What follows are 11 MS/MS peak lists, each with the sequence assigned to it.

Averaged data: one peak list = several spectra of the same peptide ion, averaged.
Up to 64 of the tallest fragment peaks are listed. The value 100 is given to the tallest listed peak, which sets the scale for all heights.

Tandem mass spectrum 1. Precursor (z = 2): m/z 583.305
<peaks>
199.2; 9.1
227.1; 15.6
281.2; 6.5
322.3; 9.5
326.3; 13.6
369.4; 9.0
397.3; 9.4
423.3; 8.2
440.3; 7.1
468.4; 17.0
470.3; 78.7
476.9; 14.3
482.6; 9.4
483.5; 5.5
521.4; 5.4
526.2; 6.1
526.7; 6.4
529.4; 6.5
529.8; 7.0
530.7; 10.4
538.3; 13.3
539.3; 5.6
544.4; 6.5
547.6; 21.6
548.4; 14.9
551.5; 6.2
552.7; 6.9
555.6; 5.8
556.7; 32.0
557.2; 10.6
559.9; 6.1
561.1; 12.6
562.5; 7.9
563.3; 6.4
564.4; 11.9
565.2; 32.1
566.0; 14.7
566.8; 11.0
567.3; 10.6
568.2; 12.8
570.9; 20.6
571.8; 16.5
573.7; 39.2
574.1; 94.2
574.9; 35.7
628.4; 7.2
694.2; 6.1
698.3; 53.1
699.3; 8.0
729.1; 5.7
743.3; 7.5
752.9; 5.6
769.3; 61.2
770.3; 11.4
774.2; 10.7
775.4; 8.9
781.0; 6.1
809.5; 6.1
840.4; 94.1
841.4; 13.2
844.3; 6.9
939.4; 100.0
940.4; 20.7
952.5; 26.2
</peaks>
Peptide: ILVAAC(+57.02)DTFR
Reliability: 99%
Formula: C51H84N14O15S
Organism: Schizosaccharomyces pombe
What each peak is:
| m/z | ion |
|---|---|
| 322.3 | y_2 |
| 423.3 | y_3 |
| 538.3 | y_4 |
| 698.3 | y_5 |
| 769.3 | y_6 |
| 840.4 | y_7 |
| 939.4 | y_8 |
| 470.3 | y_8(2+) |
| 526.7 | y_9(2+) |
| 227.1 | b_2 |
| 326.3 | b_3 |
| 397.3 | b_4 |
| 468.4 | b_5 |
| 628.4 | b_6 |
| 743.3 | b_7 |
| 844.3 | b_8 |
| 199.2 | a_2 |
| 369.4 | a_4 |
| 440.3 | a_5 |
| 574.1 | prec-18(2+) |
| 539.3 | y_4 iso1 |
| 699.3 | y_5 iso1 |
| 770.3 | y_6 iso1 |
| 841.4 | y_7 iso1 |
| 940.4 | y_8 iso1 |

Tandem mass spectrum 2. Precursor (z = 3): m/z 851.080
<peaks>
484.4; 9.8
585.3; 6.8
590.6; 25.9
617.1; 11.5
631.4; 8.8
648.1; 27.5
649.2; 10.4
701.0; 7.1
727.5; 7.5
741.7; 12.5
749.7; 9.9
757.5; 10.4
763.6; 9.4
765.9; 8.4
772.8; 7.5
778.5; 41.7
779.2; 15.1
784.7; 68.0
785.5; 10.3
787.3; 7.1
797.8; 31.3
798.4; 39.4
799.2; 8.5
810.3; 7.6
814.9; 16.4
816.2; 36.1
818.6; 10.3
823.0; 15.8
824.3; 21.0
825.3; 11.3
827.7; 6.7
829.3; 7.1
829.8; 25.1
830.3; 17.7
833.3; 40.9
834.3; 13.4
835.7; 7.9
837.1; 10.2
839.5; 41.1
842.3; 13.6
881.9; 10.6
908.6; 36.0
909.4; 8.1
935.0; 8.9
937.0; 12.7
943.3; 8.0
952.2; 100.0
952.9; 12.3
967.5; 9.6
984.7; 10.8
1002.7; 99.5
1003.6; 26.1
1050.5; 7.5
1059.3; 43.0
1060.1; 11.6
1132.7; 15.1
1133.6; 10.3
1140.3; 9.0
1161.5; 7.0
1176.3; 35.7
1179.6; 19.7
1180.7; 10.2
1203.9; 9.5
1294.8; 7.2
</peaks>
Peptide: SLSM(+15.99)LTSSTM(+15.99)SVDPDIQESHLLK
Reliability: 99%
Formula: C106H179N27O41S2
Organism: Schizosaccharomyces pombe
What each peak is:
| m/z | ion |
|---|---|
| 967.5 | y_8 |
| 484.4 | y_8(2+) |
| 1179.6 | y_10 |
| 590.6 | y_10(2+) |
| 1294.8 | y_11 |
| 648.1 | y_11(2+) |
| 814.9 | y_14(2+) |
| 908.6 | y_16(2+) |
| 952.2 | y_17(2+) |
| 1002.7 | y_18(2+) |
| 1059.3 | y_19(2+) |
| 1132.7 | y_20(2+) |
| 1176.3 | y_21(2+) |
| 784.7 | y_21(3+) |
| 1161.5 | y_10-18 |
| 631.4 | b_6-18 |
| 1180.7 | y_10 iso1 |

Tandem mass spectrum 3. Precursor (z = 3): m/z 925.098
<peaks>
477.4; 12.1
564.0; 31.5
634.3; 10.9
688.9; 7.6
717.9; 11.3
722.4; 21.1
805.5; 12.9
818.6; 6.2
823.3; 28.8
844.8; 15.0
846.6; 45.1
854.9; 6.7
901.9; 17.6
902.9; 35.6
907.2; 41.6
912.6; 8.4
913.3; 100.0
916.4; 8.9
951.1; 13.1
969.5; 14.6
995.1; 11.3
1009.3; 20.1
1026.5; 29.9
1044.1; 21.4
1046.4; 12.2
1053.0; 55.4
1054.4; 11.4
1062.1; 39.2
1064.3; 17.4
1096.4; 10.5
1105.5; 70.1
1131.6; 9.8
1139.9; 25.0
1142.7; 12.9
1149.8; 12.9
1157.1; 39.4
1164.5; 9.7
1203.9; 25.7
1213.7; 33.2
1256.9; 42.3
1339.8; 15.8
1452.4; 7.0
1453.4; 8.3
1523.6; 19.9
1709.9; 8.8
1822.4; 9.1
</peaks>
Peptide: QVSEWTSYDNEIASVLQTASSQSDK
Reliability: 90%
Formula: C117H181N31O47
Organism: Schizosaccharomyces pombe
What each peak is:
| m/z | ion |
|---|---|
| 477.4 | y_4 |
| 564.0 | y_5 |
| 722.4 | y_7 |
| 823.3 | y_8 |
| 1064.3 | y_10 |
| 1096.4 | b_9 |
| 1452.4 | b_12 |
| 1523.6 | b_13 |
| 1709.9 | b_15 |
| 1026.5 | b_18(2+) |
| 1062.1 | b_19(2+) |
| 1105.5 | b_20(2+) |
| 1256.9 | b_23(2+) |
| 634.3 | y_6-17 |
| 1046.4 | y_10-18 |
| 969.5 | y_18-18(2+) |
| 846.6 | b_15-18(2+) |
| 902.9 | b_16-18(2+) |
| 1053.0 | b_19-18(2+) |
| 1139.9 | b_21-18(2+) |
| 1203.9 | b_22-18(2+) |
| 717.9 | y_14(2+) or b_12-18(2+) |

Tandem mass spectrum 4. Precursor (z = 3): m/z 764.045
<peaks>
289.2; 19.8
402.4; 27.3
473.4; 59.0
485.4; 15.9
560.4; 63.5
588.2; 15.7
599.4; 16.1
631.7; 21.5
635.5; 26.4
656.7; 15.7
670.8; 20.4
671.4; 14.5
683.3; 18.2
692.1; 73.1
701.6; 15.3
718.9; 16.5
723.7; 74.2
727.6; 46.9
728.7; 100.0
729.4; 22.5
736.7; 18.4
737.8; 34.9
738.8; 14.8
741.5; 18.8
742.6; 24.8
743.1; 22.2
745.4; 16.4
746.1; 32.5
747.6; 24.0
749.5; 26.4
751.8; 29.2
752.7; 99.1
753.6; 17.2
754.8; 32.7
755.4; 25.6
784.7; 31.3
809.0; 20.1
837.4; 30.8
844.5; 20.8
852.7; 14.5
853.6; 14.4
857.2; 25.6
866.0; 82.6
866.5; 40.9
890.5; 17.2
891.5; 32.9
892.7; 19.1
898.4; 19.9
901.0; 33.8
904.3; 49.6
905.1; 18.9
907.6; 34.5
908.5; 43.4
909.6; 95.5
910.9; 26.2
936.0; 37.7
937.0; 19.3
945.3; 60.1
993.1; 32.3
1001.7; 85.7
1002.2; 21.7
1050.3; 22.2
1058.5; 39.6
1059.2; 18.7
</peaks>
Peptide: NHYGEALIALDNAANYSALNR
Reliability: 99%
Formula: C99H152N30O33
Organism: Schizosaccharomyces pombe
What each peak is:
| m/z | ion |
|---|---|
| 289.2 | y_2 |
| 402.4 | y_3 |
| 473.4 | y_4 |
| 560.4 | y_5 |
| 837.4 | y_7 |
| 908.5 | y_8 |
| 898.4 | b_8 |
| 485.4 | b_9(2+) |
| 599.4 | b_11(2+) |
| 656.7 | b_12(2+) |
| 692.1 | b_13(2+) |
| 727.6 | b_14(2+) |
| 784.7 | b_15(2+) |
| 866.0 | b_16(2+) |
| 909.6 | b_17(2+) |
| 945.3 | b_18(2+) |
| 1001.7 | b_19(2+) |
| 1058.5 | b_20(2+) |
| 890.5 | y_8-18 |
| 857.2 | b_16-18(2+) |

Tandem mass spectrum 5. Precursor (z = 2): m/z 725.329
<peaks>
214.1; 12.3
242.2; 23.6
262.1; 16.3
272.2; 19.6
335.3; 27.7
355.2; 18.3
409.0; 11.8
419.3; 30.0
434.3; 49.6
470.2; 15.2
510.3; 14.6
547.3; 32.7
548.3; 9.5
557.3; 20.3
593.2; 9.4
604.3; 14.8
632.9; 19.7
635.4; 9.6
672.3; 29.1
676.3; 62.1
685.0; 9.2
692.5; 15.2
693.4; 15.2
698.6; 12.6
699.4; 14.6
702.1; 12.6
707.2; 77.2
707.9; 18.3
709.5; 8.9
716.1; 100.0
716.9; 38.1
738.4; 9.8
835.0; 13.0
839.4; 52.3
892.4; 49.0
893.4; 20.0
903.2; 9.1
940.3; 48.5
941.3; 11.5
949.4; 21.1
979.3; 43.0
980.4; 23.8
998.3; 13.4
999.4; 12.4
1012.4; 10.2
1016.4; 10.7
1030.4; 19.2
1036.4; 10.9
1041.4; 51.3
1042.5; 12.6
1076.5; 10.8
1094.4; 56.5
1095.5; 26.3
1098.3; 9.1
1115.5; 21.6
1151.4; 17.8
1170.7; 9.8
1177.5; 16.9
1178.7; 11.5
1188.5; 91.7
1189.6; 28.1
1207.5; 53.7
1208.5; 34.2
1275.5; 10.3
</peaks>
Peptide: NM(+15.99)FTTYEIVC(+57.02)R
Reliability: 99%
Formula: C62H96N16O20S2
Organism: Schizosaccharomyces pombe
What each peak is:
| m/z | ion |
|---|---|
| 335.3 | y_2 |
| 434.3 | y_3 |
| 547.3 | y_4 |
| 676.3 | y_5 |
| 839.4 | y_6 |
| 940.3 | y_7 |
| 1041.4 | y_8 |
| 1188.5 | y_9 |
| 262.1 | b_2 |
| 409.0 | b_3 |
| 510.3 | b_4 |
| 903.2 | b_7 |
| 1016.4 | b_8 |
| 1115.5 | b_9 |
| 1275.5 | b_10 |
| 593.2 | b_5-18 |
| 998.3 | b_8-18 |
| 716.1 | prec-18(2+) |
| 548.3 | y_4 iso1 |
| 941.3 | y_7 iso1 |
| 1042.5 | y_8 iso1 |
| 1189.6 | y_9 iso1 |

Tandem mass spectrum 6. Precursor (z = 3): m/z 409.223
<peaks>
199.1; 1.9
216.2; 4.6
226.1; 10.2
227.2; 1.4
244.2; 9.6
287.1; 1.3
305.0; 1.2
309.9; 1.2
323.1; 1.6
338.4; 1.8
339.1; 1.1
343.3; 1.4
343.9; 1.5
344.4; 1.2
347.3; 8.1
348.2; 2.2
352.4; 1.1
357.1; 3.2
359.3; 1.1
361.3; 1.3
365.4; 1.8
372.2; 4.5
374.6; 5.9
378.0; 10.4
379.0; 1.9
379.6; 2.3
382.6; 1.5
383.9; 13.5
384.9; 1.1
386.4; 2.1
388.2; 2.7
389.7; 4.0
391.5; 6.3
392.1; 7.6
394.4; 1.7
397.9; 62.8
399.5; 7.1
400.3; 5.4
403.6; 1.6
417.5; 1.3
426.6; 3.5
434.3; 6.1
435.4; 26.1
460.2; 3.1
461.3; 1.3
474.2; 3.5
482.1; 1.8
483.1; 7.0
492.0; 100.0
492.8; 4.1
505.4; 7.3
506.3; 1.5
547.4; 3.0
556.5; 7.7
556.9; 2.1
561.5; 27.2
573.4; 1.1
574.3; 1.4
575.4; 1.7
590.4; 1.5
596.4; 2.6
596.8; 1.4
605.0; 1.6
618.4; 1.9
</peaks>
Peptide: NELNHLASTVK
Reliability: 99%
Formula: C52H88N16O18
Organism: Schizosaccharomyces pombe
What each peak is:
| m/z | ion |
|---|---|
| 347.3 | y_3 |
| 434.3 | y_4 |
| 505.4 | y_5 |
| 435.4 | y_8(2+) |
| 492.0 | y_9(2+) |
| 556.5 | y_10(2+) |
| 244.2 | b_2 |
| 226.1 | b_2-18 |
| 216.2 | a_2 |
| 506.3 | y_5 iso1 |

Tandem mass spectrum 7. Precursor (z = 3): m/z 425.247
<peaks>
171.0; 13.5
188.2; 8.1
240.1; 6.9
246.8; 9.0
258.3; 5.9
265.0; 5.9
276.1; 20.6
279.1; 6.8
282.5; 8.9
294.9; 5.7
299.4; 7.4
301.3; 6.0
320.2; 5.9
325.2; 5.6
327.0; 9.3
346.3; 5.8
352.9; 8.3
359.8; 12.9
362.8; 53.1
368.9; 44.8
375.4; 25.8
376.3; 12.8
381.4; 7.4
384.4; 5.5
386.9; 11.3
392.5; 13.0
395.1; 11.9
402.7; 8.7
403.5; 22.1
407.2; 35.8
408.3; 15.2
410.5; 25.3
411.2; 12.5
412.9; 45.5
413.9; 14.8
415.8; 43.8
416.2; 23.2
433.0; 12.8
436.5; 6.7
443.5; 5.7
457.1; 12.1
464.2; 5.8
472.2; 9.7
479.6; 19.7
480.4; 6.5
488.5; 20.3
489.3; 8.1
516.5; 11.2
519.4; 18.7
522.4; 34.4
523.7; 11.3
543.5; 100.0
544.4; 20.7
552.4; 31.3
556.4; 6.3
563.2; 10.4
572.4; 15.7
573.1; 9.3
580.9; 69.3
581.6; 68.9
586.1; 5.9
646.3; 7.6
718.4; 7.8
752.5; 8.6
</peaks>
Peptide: LGQEKPVFVTR
Reliability: 99%
Formula: C58H96N16O16
Organism: Schizosaccharomyces pombe
What each peak is:
| m/z | ion |
|---|---|
| 276.1 | y_2 |
| 375.4 | y_3 |
| 188.2 | y_3(2+) |
| 522.4 | y_4 |
| 718.4 | y_6 |
| 359.8 | y_6(2+) |
| 488.5 | y_8(2+) |
| 552.4 | y_9(2+) |
| 368.9 | y_9(3+) |
| 580.9 | y_10(2+) |
| 171.0 | b_2 |
| 556.4 | b_5 |
| 752.5 | b_7 |
| 258.3 | y_2-18 |
| 411.2 | b_4-17 |

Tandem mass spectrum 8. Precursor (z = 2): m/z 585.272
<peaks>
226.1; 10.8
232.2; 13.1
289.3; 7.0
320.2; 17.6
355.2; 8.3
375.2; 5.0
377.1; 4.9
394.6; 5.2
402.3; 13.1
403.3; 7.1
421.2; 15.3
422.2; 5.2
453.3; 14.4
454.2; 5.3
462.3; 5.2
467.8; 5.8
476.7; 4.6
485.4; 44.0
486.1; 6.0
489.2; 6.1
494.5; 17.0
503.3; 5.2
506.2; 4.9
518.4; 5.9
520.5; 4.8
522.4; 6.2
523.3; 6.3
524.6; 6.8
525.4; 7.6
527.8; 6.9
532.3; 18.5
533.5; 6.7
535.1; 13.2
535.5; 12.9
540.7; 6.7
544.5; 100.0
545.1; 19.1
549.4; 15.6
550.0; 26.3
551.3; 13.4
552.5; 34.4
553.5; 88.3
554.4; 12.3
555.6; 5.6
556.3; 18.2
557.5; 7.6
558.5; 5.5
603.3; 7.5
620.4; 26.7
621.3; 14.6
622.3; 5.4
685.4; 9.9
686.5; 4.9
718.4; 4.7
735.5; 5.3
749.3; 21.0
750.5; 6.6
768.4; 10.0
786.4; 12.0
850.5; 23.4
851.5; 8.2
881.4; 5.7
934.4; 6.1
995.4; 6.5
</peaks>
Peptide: Q(-17.03)AHTEAM(+15.99)LNR
Reliability: 99%
Formula: C47H76N16O17S
Organism: Schizosaccharomyces pombe
What each peak is:
| m/z | ion |
|---|---|
| 289.3 | y_2 |
| 402.3 | y_3 |
| 549.4 | y_4 |
| 620.4 | y_5 |
| 749.3 | y_6 |
| 375.2 | y_6(2+) |
| 850.5 | y_7 |
| 494.5 | y_8(2+) |
| 320.2 | b_3 |
| 421.2 | b_4 |
| 768.4 | b_7 |
| 881.4 | b_8 |
| 995.4 | b_9 |
| 485.4 | y_8-18(2+) |
| 532.3 | b_5-18 or y_4-17 |
| 422.2 | b_4 iso1 |
| 851.5 | y_7 iso1 |

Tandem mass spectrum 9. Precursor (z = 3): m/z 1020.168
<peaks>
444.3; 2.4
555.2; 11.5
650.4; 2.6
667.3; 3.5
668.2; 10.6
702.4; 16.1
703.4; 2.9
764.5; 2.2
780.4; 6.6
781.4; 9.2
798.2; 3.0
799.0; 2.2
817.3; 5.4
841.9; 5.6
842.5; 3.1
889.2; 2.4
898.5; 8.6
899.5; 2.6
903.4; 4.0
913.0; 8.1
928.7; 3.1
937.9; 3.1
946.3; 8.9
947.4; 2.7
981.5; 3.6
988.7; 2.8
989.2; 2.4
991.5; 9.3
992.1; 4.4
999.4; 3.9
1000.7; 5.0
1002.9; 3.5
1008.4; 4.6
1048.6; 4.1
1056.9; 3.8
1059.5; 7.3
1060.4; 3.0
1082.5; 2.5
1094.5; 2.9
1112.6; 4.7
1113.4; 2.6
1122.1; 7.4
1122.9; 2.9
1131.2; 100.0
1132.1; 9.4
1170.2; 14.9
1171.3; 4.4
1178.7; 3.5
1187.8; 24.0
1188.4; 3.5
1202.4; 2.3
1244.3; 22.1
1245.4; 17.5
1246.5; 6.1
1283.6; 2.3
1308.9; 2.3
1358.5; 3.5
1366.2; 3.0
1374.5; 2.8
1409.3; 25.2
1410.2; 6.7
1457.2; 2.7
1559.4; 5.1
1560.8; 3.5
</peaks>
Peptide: QISNELLPTTSSYHEIWIEDPETVEK
Reliability: 99%
Formula: C136H208N32O48
Organism: Schizosaccharomyces pombe
What each peak is:
| m/z | ion |
|---|---|
| 702.4 | y_6 |
| 817.3 | y_7 |
| 946.3 | y_8 |
| 1059.5 | y_9 |
| 1358.5 | y_11 |
| 937.9 | y_15(2+) |
| 981.5 | y_16(2+) |
| 1082.5 | y_18(2+) |
| 1131.2 | y_19(2+) |
| 1187.8 | y_20(2+) |
| 1244.3 | y_21(2+) |
| 1409.3 | y_24(2+) |
| 1000.7 | b_17(2+) |
| 1056.9 | b_18(2+) |
| 555.2 | b_5-17 |
| 667.3 | b_6-18 |
| 668.2 | b_6-17 |
| 780.4 | b_7-18 |
| 781.4 | b_7-17 |
| 898.5 | b_16-18(2+) |
| 991.5 | b_17-18(2+) |
| 1170.2 | b_20-18(2+) |
| 703.4 | y_6 iso1 |
| 947.4 | y_8 iso1 |
| 1060.4 | y_9 iso1 |

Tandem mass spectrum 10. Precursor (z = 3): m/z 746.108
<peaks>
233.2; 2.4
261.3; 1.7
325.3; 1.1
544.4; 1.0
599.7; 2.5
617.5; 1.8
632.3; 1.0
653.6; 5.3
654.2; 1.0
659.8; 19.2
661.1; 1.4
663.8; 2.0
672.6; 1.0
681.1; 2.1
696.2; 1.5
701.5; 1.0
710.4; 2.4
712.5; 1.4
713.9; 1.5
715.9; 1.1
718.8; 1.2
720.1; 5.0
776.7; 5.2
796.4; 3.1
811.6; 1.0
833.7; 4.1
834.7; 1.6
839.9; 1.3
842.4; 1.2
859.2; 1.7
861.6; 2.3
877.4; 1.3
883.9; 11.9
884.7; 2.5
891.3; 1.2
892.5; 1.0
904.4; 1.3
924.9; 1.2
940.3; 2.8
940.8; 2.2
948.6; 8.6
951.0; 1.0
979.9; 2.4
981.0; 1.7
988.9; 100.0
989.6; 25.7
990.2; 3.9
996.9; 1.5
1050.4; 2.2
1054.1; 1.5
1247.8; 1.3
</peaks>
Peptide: M(+15.99)LPLTLLNATQGRPILVELK
Reliability: 90%
Formula: C101H178N26O28S
Organism: Schizosaccharomyces pombe
What each peak is:
| m/z | ion |
|---|---|
| 720.1 | y_13(2+) |
| 776.7 | y_14(2+) |
| 883.9 | y_16(2+) |
| 940.3 | y_17(2+) |
| 659.8 | y_18(3+) |
| 233.2 | a_2 |
| 988.9 | y_18(2+) or b_18(2+) |

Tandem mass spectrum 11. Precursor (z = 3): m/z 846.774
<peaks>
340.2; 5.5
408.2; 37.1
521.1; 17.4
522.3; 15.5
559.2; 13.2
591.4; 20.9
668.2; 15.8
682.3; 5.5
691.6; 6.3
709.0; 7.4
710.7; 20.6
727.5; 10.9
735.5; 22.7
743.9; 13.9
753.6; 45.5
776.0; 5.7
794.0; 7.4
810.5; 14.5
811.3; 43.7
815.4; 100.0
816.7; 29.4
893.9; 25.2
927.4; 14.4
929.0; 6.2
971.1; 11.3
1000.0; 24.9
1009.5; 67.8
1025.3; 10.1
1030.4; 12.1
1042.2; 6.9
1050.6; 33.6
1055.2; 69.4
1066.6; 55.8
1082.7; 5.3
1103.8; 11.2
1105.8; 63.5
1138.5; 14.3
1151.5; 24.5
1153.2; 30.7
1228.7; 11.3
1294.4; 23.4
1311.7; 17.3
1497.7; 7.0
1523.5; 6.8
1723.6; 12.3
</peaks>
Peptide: NTITPLLSQNDLWNIFFLC(+57.02)TK
Reliability: 99%
Formula: C117H180N28O33S
Organism: Schizosaccharomyces pombe
What each peak is:
| m/z | ion |
|---|---|
| 408.2 | y_3 |
| 521.1 | y_4 |
| 668.2 | y_5 |
| 815.4 | y_6 |
| 1228.7 | y_9 |
| 893.9 | y_14(2+) |
| 1055.2 | y_17(2+) |
| 1105.8 | y_18(2+) |
| 753.6 | b_7 |
| 1082.7 | b_10 |
| 1009.5 | b_17(2+) |
| 1153.2 | y_19-18(2+) |
| 735.5 | b_7-18 |
| 927.4 | b_16-18(2+) or b_16-17(2+) |

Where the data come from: Derived from Schizosaccharomyces pombe. Method used for fragmentation: CID. Low-resolution MS/MS; allow 0.5 m/z on fragment masses.